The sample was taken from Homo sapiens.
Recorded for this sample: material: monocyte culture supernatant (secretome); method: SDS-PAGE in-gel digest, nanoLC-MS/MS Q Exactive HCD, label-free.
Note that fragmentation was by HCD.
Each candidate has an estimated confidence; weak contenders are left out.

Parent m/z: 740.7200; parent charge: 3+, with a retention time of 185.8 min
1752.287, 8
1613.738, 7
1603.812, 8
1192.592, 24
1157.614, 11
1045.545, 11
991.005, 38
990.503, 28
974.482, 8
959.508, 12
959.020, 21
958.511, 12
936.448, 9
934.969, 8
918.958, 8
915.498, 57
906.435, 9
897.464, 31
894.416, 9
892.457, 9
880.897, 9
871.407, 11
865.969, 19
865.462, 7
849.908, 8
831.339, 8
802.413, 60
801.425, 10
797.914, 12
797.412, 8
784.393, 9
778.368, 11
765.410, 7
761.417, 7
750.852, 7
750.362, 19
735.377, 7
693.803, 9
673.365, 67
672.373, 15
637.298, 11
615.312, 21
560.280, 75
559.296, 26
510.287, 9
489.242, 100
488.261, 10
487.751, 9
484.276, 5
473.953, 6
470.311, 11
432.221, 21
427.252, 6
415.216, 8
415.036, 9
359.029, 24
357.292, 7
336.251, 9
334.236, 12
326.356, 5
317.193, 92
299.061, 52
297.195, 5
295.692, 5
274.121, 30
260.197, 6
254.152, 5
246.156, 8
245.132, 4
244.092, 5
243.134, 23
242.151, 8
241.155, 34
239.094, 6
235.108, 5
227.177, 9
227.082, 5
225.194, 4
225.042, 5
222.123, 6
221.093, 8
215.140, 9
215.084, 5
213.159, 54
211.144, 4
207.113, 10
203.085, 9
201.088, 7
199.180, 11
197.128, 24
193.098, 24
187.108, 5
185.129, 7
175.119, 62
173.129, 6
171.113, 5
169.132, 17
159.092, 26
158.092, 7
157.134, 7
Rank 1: MAAVLEYLTAEILELAGN[+0.9840]AAR
Reliability: good, 90%
Runners-up: nothing close
Modifications: deamidation on N18
Monoisotopic mass: 2219.1508 Da
Precursor error: -5.7 ppm
Backbone bonds with an ion: 14 of 20
Precursor neutral mass: 2219.138 Da
Stretches of unproven order: M1-A2, V4-E6, Y7-A10
Matched peaks:
y1: 175.119
y2: 246.156
y3: 317.193
y4: 432.221
y5: 489.242
y6: 560.280
y7: 673.365
y8: 802.413
y9: 915.498
y11: 1157.614
b2: 203.085
b3: 274.121
b6: 615.312
b11: 1192.592
y1-NH3: 158.092
y8-H2O: 784.393
b10-H2O: 1045.545
internal-LA-CO: 157.134
internal-AV: 171.113
internal-LA: 185.129
internal-LT-H2O: 197.128
internal-IL-CO: 199.180
internal-AE: 201.088
internal-VL: 213.159
internal-LT: 215.140
internal-IL: 227.177
internal-AAV: 242.151
internal-LE: 243.134
internal-AGN[+0.9840]: 244.092
internal-LTAE: 415.216
internal-AEIL: 427.252